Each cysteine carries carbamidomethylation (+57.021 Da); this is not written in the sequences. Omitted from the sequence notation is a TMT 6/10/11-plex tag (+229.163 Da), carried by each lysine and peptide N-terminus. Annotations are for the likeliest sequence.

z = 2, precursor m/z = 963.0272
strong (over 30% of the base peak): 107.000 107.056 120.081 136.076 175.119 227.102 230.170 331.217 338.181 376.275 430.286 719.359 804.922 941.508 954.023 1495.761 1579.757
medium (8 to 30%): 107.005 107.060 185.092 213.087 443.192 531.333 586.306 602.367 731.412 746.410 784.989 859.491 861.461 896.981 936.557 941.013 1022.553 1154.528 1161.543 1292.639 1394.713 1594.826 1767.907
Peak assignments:
| m/z | ion |
|---|---|
| 175.119 | y1+ +R |
| 936.557 | y8+ |
| 1394.713 | y12+ |
| 1495.761 | y13+ +T |
| 1594.826 | y14+ +V |
| 331.217 | b1+ +T |
| 430.286 | b2+ +V |
| 531.333 | b3+ +T |
| 602.367 | b4+ +A |
| 731.412 | b5+ +E |
| 954.023 | precursor-H2O++ |
| 120.081 | immonium F |
| 230.170 | cleaved tag |
Potential peptides:
1) TVTAEEESIFLTISR, secure, 99%
Modifications: only the fixed ones
Formula: C82[13C]4H142N19[15N]O29
Calculated monoisotopic mass: 1924.0356 Da
Precursor error: +2.2 ppm
Share of listed intensity explained: 39%
Bonds covered: 7 of 14
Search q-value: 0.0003
Protein: Crp/Fnr family transcriptional regulator (DQK91_04920, A0A6P1ZJV6)
Organism: Oceanidesulfovibrio marinus
Observed mass: 1924.040 Da
Cleavage: one end was not made by the enzyme
Stretches of unproven order: S8-S14

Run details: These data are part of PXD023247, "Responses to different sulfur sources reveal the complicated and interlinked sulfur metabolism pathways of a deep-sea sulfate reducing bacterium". Sample from Oceanidesulfovibrio marinus. Sample conditions: run type: fraction series; strain: CS1; material: cells. Peptides were generated by digestion with trypsin. Mass spectrometer Q Exactive Plus, fragmentation HCD.